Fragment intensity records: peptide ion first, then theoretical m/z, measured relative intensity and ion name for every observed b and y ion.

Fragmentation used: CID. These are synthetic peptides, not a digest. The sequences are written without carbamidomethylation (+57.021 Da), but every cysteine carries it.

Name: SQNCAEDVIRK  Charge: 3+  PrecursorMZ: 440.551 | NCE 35
147.113[1%] (y1)
152.111[1%] (y2++)
208.653[1%] (y3++)
216.098[13%] (b2)
258.187[5%] (y4++)
303.214[1%] (y2)
315.700[4%] (y5++)
330.141[1%] (b3)
380.222[1%] (y6++)
416.298[6%] (y3)
490.171[1%] (b4)
495.755[7%] (y8++)
515.366[2%] (y4)
552.777[100%] (y9++)
561.209[1%] (b5)
587.269[1%] (b10++)
616.806[1%] (y10++)
630.393[2%] (y5)
690.251[1%] (b6)
759.436[1%] (y6)
805.278[2%] (b7)
830.473[1%] (y7)
904.346[1%] (b8)

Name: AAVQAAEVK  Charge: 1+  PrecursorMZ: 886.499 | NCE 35
370.208[10%] (b4)
375.224[17%] (y3)
441.246[24%] (b5)
446.261[24%] (y4)
512.283[28%] (b6)
517.298[25%] (y5)
641.325[100%] (b7)
645.357[13%] (y6)
740.394[62%] (b8)
744.425[22%] (y7)
815.462[2%] (y8)

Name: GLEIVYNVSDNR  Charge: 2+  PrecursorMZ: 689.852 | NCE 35
289.162[16%] (y2)
300.155[10%] (b3)
352.670[1%] (y6++)
404.189[21%] (y3)
413.239[25%] (b4)
434.201[2%] (y7++)
483.736[4%] (y8++)
491.221[58%] (y4)
512.308[52%] (b5)
540.278[5%] (y9++)
590.289[24%] (y5)
604.799[13%] (y10++)
661.341[32%] (y11++)
675.371[47%] (b6)
704.332[48%] (y6)
789.414[9%] (b7)
867.396[100%] (y7)
888.483[38%] (b8)
966.464[39%] (y8)
975.515[20%] (b9)
1079.548[13%] (y9)
1090.542[12%] (b10)
1204.584[3%] (b11)
1208.591[2%] (y10)

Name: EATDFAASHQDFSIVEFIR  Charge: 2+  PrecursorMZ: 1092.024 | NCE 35
417.162[7%] (b4)
435.271[19%] (y3)
563.301[14%] (y9++)
564.230[19%] (b5)
564.314[19%] (y4)
587.244[5%] (b11++)
627.330[5%] (y10++)
635.267[8%] (b6)
663.382[67%] (y5)
695.859[23%] (y11++)
704.294[4%] (b13++)
706.304[4%] (b7)
776.466[18%] (y6)
793.336[23%] (b8)
863.499[30%] (y7)
874.892[18%] (b16++)
883.947[36%] (y15++)
930.395[7%] (b9)
941.460[13%] (y16++)
948.426[7%] (b17++)
991.984[40%] (y17++)
1004.968[17%] (b18++)
1010.567[97%] (y8)
1027.503[33%] (y18++)
1058.454[57%] (b10)
1125.594[100%] (y9)
1173.481[39%] (b11)
1253.652[71%] (y10)
1320.549[37%] (b12)
1390.711[68%] (y11)
1477.743[94%] (y12)
1520.665[36%] (b14)
1548.781[51%] (y13)
1619.734[43%] (b15)
1619.818[43%] (y14)
1748.776[18%] (b16)

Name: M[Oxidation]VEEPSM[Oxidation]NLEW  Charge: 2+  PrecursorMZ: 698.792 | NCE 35
205.097[20%] (y1)
247.111[7%] (b2)
334.140[19%] (y2)
376.154[13%] (b3)
447.224[12%] (y3)
505.196[43%] (b4)
561.267[26%] (y4)
602.249[16%] (b5)
708.302[7%] (y5)
795.334[10%] (y6)
836.316[26%] (b7)
892.387[47%] (y7)
950.359[12%] (b8)
1021.430[15%] (y8)
1063.443[46%] (b9)
1150.472[3%] (y9)
1192.486[100%] (b10)
1249.541[4%] (y10)

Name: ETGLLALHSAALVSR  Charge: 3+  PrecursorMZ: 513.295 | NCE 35
175.119[1%] (y1)
181.113[1%] (y3++)
231.098[2%] (b2)
237.655[6%] (y4++)
262.151[9%] (y2)
273.174[6%] (y5++)
288.119[1%] (b3)
308.692[1%] (y6++)
352.208[1%] (y7++)
361.219[37%] (y3)
401.203[2%] (b4)
418.237[1%] (b8++)
420.738[48%] (y8++)
461.753[1%] (b9++)
474.303[27%] (y4)
477.280[62%] (y9++)
497.272[12%] (b10++)
532.790[2%] (b11++)
545.341[28%] (y5)
569.341[100%] (y11++)
585.324[1%] (b6)
589.332[6%] (b12++)
616.378[7%] (y6)
625.883[6%] (y12++)
638.867[1%] (b13++)
654.393[21%] (y13++)
682.383[1%] (b14++)
698.408[1%] (b7)
703.410[15%] (y7)
840.469[1%] (y8)
993.536[1%] (b10)
1064.573[1%] (b11)

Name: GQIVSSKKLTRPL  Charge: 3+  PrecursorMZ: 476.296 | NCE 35
186.087[20%] (b2)
229.155[1%] (y2)
243.655[1%] (y4++)
299.171[8%] (b3)
300.197[2%] (y5++)
350.703[1%] (b7++)
364.245[4%] (y6++)
385.256[1%] (y3)
398.240[2%] (b4)
414.751[8%] (b8++)
428.292[1%] (y7++)
471.808[1%] (y8++)
485.272[1%] (b5)
486.303[6%] (y4)
515.324[20%] (y9++)
564.859[63%] (y10++)
572.304[1%] (b6)
599.388[11%] (y5)
621.401[100%] (y11++)
648.393[1%] (b12++)
685.430[1%] (y12++)
700.399[1%] (b7)
727.482[3%] (y6)
828.494[1%] (b8)
855.577[1%] (y7)
941.578[1%] (b9)
1029.641[1%] (y9)